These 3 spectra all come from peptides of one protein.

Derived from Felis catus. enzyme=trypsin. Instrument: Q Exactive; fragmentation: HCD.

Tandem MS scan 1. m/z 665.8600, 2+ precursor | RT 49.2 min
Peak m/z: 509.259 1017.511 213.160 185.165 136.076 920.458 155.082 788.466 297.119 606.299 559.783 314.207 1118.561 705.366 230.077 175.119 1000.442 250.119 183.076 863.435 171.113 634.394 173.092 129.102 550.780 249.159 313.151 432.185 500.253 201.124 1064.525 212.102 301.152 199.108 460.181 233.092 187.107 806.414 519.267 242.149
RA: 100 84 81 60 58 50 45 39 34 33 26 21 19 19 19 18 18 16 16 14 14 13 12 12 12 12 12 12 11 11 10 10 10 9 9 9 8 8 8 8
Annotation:
- y1, 175.119
- y4, 519.267
- y5, 606.299
- y6, 705.366
- y7, 806.414
- y8, 863.435
- y9, 920.458
- y10, 1017.511
- y10++, 509.259
- y11, 1118.561
- y11++, 559.783
- b2, 213.160
- b3, 314.207
- y10-H2O++, 500.253
- y11-H2O++, 550.780
- a2, 185.165
- internal PG, 155.082
- internal TP-CO, 171.113
- internal VS, 187.107
- internal TP, 199.108
- internal VT, 201.124
- internal PGG, 212.102
- internal TPGG, 313.151
- internal SWTG, 432.185
Candidate peptides: {"LVTPGGTVSWTGR": 0.99}

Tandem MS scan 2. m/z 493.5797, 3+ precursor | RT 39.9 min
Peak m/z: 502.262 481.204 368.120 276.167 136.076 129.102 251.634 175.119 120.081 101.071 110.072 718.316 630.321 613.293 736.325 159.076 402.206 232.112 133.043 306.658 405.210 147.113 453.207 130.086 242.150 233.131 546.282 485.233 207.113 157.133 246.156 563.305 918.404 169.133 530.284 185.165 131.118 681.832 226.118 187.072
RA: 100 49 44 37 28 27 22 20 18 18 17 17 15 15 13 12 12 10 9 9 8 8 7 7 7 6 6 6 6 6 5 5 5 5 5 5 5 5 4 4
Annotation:
- y1, 175.119
- y2, 276.167
- y3, 405.210
- y4, 502.262
- y4++, 251.634
- y5, 630.321
- b3, 368.120
- b4, 481.204
- b7, 736.325
- y4-NH3, 485.233
- y5-NH3, 613.293
- y5-H2O++, 306.658
- b7-H2O, 718.316
- a4, 453.207
- internal GT, 159.076
- internal QP, 226.118
- internal LQ, 242.150
- imm(Q), 101.071
- imm(H), 110.072
Candidate peptides: {"DDHIPGTLQPETR": 0.99}

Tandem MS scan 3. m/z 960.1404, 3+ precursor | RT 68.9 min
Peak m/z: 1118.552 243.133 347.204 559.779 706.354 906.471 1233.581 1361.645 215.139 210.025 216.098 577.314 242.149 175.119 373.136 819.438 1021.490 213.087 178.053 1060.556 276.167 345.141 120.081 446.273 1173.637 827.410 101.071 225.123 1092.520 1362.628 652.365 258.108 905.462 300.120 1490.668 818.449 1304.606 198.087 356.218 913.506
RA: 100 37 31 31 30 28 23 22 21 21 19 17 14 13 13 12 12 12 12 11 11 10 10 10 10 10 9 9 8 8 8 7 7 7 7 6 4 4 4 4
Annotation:
- y1, 175.119
- y2, 276.167
- y3, 347.204
- y4, 446.273
- y5, 577.314
- y6, 706.354
- y7, 819.438
- y8, 906.471
- y9, 1021.490
- y10, 1118.552
- y10++, 559.779
- y11, 1233.581
- y12, 1304.606
- y13, 1361.645
- y14, 1490.668
- b2, 243.133
- b3, 356.218
- b8, 913.506
- b9, 1060.556
- b10, 1173.637
- b2-H2O, 225.123
- b6-H2O, 652.365
- a2, 215.139
- internal QS-H2O, 198.087
- internal DP, 213.087
- internal QS, 216.098
- internal IQ, 242.149
- internal QE, 258.108
- internal PDS, 300.120
- internal SQE, 345.141
- internal EGAD, 373.136
- imm(Q), 101.071
- imm(F), 120.081
Candidate peptides: {"ELIQSVKDFLSQEGADPDSIEMVATR": 0.99}

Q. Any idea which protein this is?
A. Laminin subunit beta 2 (LAMB2, A0ABI8ASV9).